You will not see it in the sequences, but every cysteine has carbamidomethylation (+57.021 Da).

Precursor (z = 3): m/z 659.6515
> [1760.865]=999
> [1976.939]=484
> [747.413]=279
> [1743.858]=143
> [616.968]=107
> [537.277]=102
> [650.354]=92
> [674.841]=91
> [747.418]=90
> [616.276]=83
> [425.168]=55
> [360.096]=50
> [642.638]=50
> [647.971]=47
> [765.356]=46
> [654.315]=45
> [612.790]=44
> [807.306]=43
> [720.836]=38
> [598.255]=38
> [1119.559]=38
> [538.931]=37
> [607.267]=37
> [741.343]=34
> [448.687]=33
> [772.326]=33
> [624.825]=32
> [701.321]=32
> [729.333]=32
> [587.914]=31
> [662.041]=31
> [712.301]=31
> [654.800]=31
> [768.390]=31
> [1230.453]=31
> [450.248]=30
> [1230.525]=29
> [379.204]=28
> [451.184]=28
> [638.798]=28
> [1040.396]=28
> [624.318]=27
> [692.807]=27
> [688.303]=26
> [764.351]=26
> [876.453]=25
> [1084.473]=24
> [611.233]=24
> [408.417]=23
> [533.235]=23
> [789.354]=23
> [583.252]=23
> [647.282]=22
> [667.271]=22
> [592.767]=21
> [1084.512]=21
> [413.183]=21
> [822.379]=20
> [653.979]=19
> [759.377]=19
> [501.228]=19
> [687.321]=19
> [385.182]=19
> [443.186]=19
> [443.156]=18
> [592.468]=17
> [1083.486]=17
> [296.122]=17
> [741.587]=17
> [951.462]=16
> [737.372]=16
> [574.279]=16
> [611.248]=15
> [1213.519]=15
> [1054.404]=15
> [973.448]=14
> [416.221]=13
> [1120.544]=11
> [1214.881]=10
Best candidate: ESPEWTKDQEPLSAFGR
Conf.: secure
Modified residues: none
Calculated monoisotopic mass: 1975.9276 Da
Explained intensity: 64%
Cleavages seen: 11 of 16
Observed mass: 1975.933 Da
Order taken from the database: E1-S2, P3-E4, D8-Q9, F15-R17
Peak assignments:
| m/z | ion |
|---|---|
| 379.204 | y3 |
| 450.248 | y4 |
| 537.277 | y5 |
| 650.354 | y6 |
| 747.413 | y7 |
| 876.453 | y8 |
| 1119.559 | y10 |
| 624.318 | y11²⁺ |
| 674.841 | y12²⁺ |
| 1760.865 | y15 |
| 443.186 | b4 |
| 1230.525 | b10 |
| 720.836 | b12²⁺ |
| 764.351 | b13²⁺ |
| 759.377 | y13-NH3²⁺ |
| 1743.858 | y15-NH3 |
| 296.122 | b3-H2O |
| 425.168 | b4-H2O |
| 611.248 | b5-H2O |
| 712.301 | b6-H2O |
| 1083.486 | b9-H2O |
| 1084.473 | b9-NH3 |
| 1213.519 | b10-NH3 |
| 653.979 | precursor-NH3³⁺ |
| 1976.939 | precursor |
| 413.183 | int PEW |
| 501.228 | int KDQE |
| 624.825 | y11²⁺ 13C |
| 654.315 | precursor-NH3³⁺ 13C |

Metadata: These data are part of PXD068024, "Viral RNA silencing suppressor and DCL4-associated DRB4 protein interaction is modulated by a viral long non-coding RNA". Derived from Nicotiana benthamiana. The proteins underwent trypsin digestion.